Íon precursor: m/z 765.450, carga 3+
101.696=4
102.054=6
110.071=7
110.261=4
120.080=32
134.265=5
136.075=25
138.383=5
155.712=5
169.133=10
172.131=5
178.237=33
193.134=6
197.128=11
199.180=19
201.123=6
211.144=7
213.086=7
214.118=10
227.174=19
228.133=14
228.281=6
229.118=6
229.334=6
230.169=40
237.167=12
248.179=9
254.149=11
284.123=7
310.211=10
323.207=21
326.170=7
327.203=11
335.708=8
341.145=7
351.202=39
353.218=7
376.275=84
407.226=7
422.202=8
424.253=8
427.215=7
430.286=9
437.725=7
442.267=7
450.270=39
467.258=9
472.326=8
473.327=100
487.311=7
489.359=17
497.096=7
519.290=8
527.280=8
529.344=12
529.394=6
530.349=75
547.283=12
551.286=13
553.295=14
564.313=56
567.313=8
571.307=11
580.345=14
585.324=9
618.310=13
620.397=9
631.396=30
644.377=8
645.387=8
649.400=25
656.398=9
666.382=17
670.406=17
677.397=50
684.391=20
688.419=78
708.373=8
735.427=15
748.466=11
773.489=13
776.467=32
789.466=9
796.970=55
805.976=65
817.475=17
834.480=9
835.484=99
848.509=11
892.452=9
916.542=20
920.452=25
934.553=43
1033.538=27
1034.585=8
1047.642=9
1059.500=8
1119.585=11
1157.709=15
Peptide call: LLETAGVPPGVVNIVFGTGPK[TMT6plex] (99%)
Monoisotopic mass: 2293.3249 Da
Backbone bonds with an ion: 12 of 20
Source protein: Aldehyde dehydrogenase domain-containing protein (ALDH8A1, A0ABI7X8L8)
Species: Felis catus
Measured neutral mass: 2293.328 Da
Order taken from the database: E3-G6, P8-V11, V12-N13
What each peak is: 473.327: y2, 835.484: y6, 376.275: y1, 688.419: y5, 530.349: y3, 805.976: y14^2, 564.313: internal-PPGVVN, 796.970: y14-H2O^2, 934.553: y7, 230.169: intact tag, 450.270: internal-PPGVV, 351.202: internal-GVPP, 120.080: Imm-F, 631.396: y4, 916.542: y7-H2O, 684.391: b7, 199.180: a2, 227.174: b2, 670.406: y5-H2O, 817.475: y6-H2O, 666.382: b7-H2O, 580.345: internal-PGVVNI, 228.133: internal-NI, 237.167: y2^2, 197.128: internal-VP, 254.149: internal-GVP, 327.203: internal-VNI, 214.118: internal-VN, 169.133: internal-VP-CO, 1047.642: y8, 585.324: b6, 656.398: a7, 467.258: internal-PGVVN, 1034.585: b11, 567.313: b6-H2O, 335.708: y5-H2O^2, 353.218: internal-PGVV, 102.054: Imm-E

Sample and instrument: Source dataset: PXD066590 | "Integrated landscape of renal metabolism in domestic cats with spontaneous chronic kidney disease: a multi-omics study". Organism: Felis catus. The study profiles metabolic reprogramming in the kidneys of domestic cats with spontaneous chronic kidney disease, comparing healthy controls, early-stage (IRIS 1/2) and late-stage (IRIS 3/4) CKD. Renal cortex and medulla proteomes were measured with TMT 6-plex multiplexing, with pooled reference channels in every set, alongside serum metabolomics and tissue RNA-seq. Sample details: material: kidney cortex. Cleavage enzyme: trypsin. The measurements were made on Orbitrap Fusion Lumos.